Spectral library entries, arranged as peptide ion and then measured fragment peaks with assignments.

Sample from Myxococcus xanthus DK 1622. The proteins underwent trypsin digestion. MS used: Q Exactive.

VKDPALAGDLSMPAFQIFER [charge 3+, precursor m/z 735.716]
159.092 5
169.097 18 int(PA)
169.134 5
175.119 11 y1
197.128 4
244.093 5 int(AGD)
282.181 3 int(PAL)
284.124 4 int(DPA)
316.166 4 int(PAF)
343.198 4 b3
397.208 4 int(DPAL)
444.221 7 int(PAFQ)
451.230 11 y3
457.271 6
468.243 4
504.269 33 y8^2+
525.262 6
540.300 4
553.299 4
564.314 14 y4
624.375 6 b6
685.361 5
692.372 15 y5
695.414 3 b7
717.415 7
839.441 28 y6
867.456 10 b9
910.477 19 y7
913.535 31
936.468 4
982.534 4
1007.530 100 y8
1049.570 7 b11-18
1066.487 5
1067.568 11 b11
1138.572 7 y9
1179.576 4
1180.593 4 b12-18
1198.612 7 b12
1225.604 8 y10
Est. probability: 99%

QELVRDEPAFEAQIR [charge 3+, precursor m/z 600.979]
129.102 100
130.086 16
136.076 61
147.113 27
169.097 20
175.119 47 y1
186.124 53
197.128 22
214.155 22
219.113 25
235.144 41
263.139 24
281.198 15
288.203 28 y2
299.207 15
320.160 53
480.267 17
487.298 38 y4
489.304 22
588.375 19
594.975 36 prec-18^3+
616.342 32 y5
687.442 24
701.383 16
763.408 46 y6
764.388 25
765.378 54
766.378 88
767.380 91
772.416 31 y13^2+
773.480 18
834.447 18 y7
853.408 30 b7-17
868.426 14
902.516 27
931.501 18 y8
936.483 28
937.487 36
1015.609 32
1021.497 16 b9-17
Est. probability: 99%

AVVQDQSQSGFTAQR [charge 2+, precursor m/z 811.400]
117.102 10
143.118 50 a2
171.113 100 b2
171.149 5
175.119 27 y1
225.160 6
228.134 58 int(VQ)
244.093 21 int(QD)
270.181 20 b3
303.177 18 y2
343.160 21 int(VQD)
355.123 5
374.214 23 y3
441.171 5
475.263 29 y4
622.331 9 y5
659.292 6
667.809 18 y12-18^2+
679.351 45 y6
766.383 66 y7
894.446 35 y8
981.476 79 y9
1092.517 15
1109.533 45 y10
1206.547 7 y11-18
1224.557 75 y11
1335.580 9 y12-17
1352.617 45 y12
1451.703 8
Est. probability: 99%

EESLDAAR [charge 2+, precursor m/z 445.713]
66.451 14
70.066 13
72.082 52
73.048 31
84.045 19 imm(E-18)
84.081 9
86.097 100 imm(L/I)
88.040 8 imm(D)
91.058 27
101.071 23
102.055 13 a1
129.102 14
130.086 13
131.082 9
141.066 12
143.118 33
147.113 10
149.045 12
157.134 12
159.076 78
167.055 23
171.113 9
173.129 15
175.120 33 y1
187.071 23
195.077 8
201.123 8
213.087 8
218.150 9
225.043 8
231.097 16 a2
241.081 10 b2-18
246.156 10 y2
317.190 21 y3
341.018 8
359.028 100
432.220 45 y4
545.305 11 y5
632.339 27 y6
703.394 11
Est. probability: 99%

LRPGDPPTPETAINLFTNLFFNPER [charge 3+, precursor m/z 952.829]
227.102 10 int(PE)
228.134 14 int(IN)
253.165 25 b2-17
270.192 21 b2
284.124 19
296.160 12 int(PPT)
310.139 13 int(DPP)
328.150 10 int(TPE)
398.166 28
401.214 48 y3
515.257 38 y4
539.293 100 b5
572.292 14 b11-18^2+
581.297 12 b11^2+
607.811 34 b12-18^2+
616.816 33 b12^2+
662.324 48 y5
673.360 18 b13^2+
730.380 34 b14^2+
778.495 15
786.922 31 b15^2+
809.393 73 y6
824.458 47
834.445 32 b8
859.977 15
860.465 23
877.551 18
922.476 27 y7
990.637 10
1024.544 11 b19^2+
1036.520 39 y8
1137.567 68 y9
1232.625 24 b12
1250.751 83
1284.636 68 y10
1345.710 14 b13
1364.792 21
1397.720 20 y11
1511.763 36 y12
1647.911 16
Est. probability: 99%